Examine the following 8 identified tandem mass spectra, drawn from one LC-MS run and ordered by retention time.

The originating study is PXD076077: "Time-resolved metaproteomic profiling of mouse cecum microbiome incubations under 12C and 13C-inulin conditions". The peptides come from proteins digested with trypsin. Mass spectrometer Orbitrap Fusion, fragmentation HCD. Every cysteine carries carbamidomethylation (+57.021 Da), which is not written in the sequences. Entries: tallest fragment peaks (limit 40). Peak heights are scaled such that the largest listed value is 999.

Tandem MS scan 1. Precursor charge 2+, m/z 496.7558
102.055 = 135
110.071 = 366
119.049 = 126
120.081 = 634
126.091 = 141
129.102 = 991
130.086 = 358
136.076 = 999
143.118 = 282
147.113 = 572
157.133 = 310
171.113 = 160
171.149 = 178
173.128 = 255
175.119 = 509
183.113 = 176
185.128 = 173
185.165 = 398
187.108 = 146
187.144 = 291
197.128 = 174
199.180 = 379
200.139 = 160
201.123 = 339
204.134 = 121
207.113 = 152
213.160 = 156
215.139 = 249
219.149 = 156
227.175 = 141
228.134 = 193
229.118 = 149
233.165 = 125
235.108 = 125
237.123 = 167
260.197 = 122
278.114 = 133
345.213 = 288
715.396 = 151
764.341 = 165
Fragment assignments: 102.06 imm. E, 129.10 y1-H2O, 130.09 y1-NH3, 136.08 imm. Y, 147.11 y1, 278.11 b2, 345.21 y3, 715.40 y7
First choice: YNAAEVPTK [90%]
Calculated mass: 991.4975 Da; Precursor error: -0.4 ppm

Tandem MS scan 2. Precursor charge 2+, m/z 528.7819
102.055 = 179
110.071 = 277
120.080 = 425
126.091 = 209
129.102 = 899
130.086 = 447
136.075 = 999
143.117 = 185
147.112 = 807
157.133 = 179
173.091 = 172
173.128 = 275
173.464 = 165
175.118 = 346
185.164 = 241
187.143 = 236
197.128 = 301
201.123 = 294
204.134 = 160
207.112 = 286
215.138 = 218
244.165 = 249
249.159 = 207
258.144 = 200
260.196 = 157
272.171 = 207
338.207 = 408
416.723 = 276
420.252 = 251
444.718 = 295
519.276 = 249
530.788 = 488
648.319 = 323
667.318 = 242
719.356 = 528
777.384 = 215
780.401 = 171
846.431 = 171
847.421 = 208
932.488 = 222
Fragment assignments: 102.06 imm. E, 129.10 y1-H2O, 130.09 y1-NH3, 147.11 y1, 197.13 a2, 207.11 b2-H2O, 338.21 b3, 416.72 y7(2+), 519.28 y4, 648.32 y5, 719.36 y6
First choice: [Gln->pyro-Glu]-QILAEEKDK [99%]
Calculated mass: 1055.5499 Da; Precursor error: -0.6 ppm

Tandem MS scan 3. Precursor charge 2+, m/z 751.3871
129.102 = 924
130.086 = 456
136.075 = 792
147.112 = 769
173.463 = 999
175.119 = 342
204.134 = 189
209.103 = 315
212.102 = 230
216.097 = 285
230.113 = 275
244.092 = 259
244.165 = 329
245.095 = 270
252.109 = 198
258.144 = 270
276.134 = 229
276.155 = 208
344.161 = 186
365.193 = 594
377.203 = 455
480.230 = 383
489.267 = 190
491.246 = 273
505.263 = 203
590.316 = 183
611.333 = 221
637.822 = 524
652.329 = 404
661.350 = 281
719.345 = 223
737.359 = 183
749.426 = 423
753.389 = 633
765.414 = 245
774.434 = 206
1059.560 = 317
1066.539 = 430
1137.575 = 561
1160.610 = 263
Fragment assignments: 129.10 y1-H2O, 130.09 y1-NH3, 147.11 y1, 258.14 y2-H2O, 276.16 y2, 365.19 b3, 377.20 y3, 491.25 y4, 637.82 y11(2+), 1066.54 y9, 1137.58 y10
First choice: LNHADSLIFNTEK [99%]
Calculated mass: 1500.7573 Da; Precursor error: +1.6 ppm
Probable co-eluting peptide: NTQTGEVIAVGSEAK, 2+, precursor 752.39. Ions: 216.10 b2, 590.32 y6, 661.35 y7, 774.43 y8, 1059.56 y11, 1160.61 y12

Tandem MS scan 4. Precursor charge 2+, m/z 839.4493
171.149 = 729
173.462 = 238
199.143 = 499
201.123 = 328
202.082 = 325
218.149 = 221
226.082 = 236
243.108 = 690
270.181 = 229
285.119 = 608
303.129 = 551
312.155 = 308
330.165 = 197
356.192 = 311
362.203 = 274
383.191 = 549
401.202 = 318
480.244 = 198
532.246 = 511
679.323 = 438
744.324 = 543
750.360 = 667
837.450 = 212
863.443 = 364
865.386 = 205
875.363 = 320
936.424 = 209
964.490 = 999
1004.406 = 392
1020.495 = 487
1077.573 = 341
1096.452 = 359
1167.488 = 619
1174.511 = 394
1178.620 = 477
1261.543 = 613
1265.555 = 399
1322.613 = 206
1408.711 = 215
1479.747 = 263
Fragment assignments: 171.15 a2, 199.14 b2, 201.12 y2-NH3, 218.15 y2, 270.18 b3, 362.20 y4, 401.20 internal VATE, 679.32 y7, 750.36 y8, 863.44 y9, 964.49 y10, 1077.57 y11, 1178.62 y12, 1408.71 y14, 1479.75 y15
First choice: VVATETITLASTESGAK [99%]
Calculated mass: 1676.8832 Da; Precursor error: +0.5 ppm

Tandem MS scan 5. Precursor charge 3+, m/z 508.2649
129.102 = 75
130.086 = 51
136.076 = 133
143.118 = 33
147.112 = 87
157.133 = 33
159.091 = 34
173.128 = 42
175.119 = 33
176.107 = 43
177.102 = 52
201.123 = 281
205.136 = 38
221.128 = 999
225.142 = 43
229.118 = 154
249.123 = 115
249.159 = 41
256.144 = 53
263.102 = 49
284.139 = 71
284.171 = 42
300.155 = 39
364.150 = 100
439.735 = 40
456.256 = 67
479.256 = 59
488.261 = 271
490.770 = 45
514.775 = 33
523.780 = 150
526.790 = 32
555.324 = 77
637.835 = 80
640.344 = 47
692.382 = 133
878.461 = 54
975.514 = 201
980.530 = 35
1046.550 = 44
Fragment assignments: 129.10 y1-H2O, 130.09 y1-NH3, 147.11 y1, 159.09 imm. W, 201.12 internal DI-CO, 221.13 a2, 229.12 internal DI, 249.12 b2, 256.14 internal PW-CO, 263.10 internal FD, 284.14 internal PW, 284.17 y2, 300.16 internal DIA, 364.15 b3, 439.74 y7(2+), 456.26 y4, 479.26 y8-H2O(2+), 488.26 y8(2+), 514.78 y9-H2O(2+), 523.78 y9(2+), 555.32 y5, 637.84 y11(2+), 692.38 y6, 878.46 y7, 975.51 y8, 1046.55 y9
First choice: TFDIAPWHVATHK [99%]
Calculated mass: 1521.7728 Da; Precursor error: +0.0 ppm

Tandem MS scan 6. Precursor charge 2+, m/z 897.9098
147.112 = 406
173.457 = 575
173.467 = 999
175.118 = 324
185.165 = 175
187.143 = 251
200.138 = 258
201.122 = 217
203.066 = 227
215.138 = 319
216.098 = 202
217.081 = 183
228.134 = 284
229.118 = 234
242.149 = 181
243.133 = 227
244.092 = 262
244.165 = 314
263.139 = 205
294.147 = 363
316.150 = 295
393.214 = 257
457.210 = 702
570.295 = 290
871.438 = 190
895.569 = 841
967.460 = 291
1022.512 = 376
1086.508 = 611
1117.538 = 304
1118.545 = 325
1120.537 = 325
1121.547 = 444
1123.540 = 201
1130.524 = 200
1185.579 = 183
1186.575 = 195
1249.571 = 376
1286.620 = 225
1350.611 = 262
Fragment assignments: 147.11 y1, 203.07 b2, 294.15 y2, 316.15 b3, 393.21 y3-CH4SO, 457.21 y3, 570.30 y4, 1022.51 y10-CH4SO, 1086.51 y10, 1185.58 y11-CH4SO, 1186.58 y11-CH4SO M+1, 1249.57 y11, 1286.62 y12-CH4SO, 1350.61 y12
First choice: SDLETYSEGSGVIYM[Oxidation]K [99%]
Calculated mass: 1793.8029 Da; Precursor error: +1.2 ppm

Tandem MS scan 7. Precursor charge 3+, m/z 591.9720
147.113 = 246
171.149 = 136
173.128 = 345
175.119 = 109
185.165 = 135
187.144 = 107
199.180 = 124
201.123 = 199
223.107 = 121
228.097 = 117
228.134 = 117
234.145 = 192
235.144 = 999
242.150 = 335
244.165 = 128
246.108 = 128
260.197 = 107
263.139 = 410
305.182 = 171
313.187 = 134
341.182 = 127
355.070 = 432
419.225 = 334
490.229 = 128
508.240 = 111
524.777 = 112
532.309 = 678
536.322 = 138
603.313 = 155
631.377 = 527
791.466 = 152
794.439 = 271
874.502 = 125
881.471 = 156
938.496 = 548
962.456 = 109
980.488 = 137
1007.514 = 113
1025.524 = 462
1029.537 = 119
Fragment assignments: 147.11 y1, 173.13 internal SL-CO, 201.12 internal SL, 228.10 internal TGS-H2O, 228.13 internal LN, 234.15 y2, 235.14 a2, 242.15 internal LQ, 246.11 internal TGS, 263.14 b2, 305.18 y3, 419.23 y4, 490.23 b5-H2O, 508.24 b5, 532.31 y5, 603.31 b6-H2O, 631.38 y6, 794.44 y7, 881.47 y8, 938.50 y9, 962.46 b10-H2O, 1007.51 y10-H2O, 1025.52 y10
First choice: VYTGSLQSGSYVLNASK [99%]
Calculated mass: 1772.8945 Da; Precursor error: -0.2 ppm

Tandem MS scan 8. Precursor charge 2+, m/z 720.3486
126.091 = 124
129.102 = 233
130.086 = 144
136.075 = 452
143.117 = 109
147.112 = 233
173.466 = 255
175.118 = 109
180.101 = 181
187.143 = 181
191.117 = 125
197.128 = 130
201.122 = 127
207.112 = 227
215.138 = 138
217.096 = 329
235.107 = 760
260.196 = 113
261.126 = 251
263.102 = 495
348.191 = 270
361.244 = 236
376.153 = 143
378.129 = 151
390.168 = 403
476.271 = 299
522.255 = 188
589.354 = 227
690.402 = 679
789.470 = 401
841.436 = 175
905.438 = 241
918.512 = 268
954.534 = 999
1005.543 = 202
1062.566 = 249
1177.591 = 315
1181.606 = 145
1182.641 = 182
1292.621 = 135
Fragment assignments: 129.10 y1-H2O, 130.09 y1-NH3, 147.11 y1, 187.14 internal TI-CO, 197.13 internal TI-H2O, 201.12 internal VT, 215.14 internal TI, 235.11 a2, 260.20 y2, 263.10 b2, 361.24 y3, 378.13 b3, 476.27 y4, 589.35 y5, 690.40 y6, 789.47 y7, 918.51 y8, 1005.54 y9, 1062.57 y10, 1177.59 y11, 1292.62 y12
First choice: FDDGSEVTIDTLK [99%]
Calculated mass: 1438.6828 Da; Precursor error: -0.1 ppm